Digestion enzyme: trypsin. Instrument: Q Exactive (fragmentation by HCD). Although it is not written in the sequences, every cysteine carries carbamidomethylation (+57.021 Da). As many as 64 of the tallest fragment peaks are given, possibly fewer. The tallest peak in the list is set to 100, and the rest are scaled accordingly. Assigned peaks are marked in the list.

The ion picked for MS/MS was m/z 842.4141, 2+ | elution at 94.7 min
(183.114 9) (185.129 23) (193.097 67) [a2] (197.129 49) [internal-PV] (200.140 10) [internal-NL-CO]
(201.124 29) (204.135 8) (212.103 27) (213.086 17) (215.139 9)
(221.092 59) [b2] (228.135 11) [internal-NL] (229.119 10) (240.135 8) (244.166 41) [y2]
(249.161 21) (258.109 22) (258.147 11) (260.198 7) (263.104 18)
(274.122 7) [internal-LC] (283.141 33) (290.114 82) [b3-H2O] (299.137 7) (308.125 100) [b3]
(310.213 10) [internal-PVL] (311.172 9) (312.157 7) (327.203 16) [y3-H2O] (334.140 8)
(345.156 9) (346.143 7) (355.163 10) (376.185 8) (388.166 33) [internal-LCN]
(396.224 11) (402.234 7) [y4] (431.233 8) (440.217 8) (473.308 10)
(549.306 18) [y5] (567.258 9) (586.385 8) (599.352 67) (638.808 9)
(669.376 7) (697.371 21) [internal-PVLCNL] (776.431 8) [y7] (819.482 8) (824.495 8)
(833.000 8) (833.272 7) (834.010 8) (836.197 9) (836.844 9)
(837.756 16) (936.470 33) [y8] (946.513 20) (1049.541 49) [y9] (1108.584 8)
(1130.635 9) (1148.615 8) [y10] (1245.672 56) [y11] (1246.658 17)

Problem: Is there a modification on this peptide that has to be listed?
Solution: Nope.

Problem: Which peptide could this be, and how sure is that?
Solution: GYSMPVLCNLFGTPK (confidence 99%)

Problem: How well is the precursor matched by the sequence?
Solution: The mass error is -1.4 ppm, as the calculated m/z is 842.4153.